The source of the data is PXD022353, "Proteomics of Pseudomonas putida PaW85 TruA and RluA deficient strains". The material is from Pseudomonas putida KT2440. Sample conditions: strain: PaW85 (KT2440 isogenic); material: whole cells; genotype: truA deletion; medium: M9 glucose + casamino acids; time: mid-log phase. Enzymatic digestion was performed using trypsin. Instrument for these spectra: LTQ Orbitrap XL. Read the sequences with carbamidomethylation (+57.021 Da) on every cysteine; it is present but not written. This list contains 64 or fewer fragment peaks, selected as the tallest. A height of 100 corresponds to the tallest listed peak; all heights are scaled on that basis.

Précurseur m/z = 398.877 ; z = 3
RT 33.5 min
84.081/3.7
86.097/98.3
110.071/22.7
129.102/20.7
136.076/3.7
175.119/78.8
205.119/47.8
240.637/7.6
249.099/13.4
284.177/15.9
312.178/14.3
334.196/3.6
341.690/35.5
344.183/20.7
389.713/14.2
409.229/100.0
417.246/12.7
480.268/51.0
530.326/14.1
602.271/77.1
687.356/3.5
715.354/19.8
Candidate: MREQGIAPHR (low); alternatively MREQGLAPHR (low)
Leucine and isoleucine cannot be told apart here.
Precursor neutral mass: 1193.609 Da
Annotated peaks for the leading candidate: 409.229 = y3, 86.097 = imm(L/I), 175.119 = y1, 602.271 = b5, 480.268 = y4, 205.119 = y3++, 110.071 = imm(H), 715.354 = b6, 312.178 = y2, 240.637 = y4++, 687.356 = a6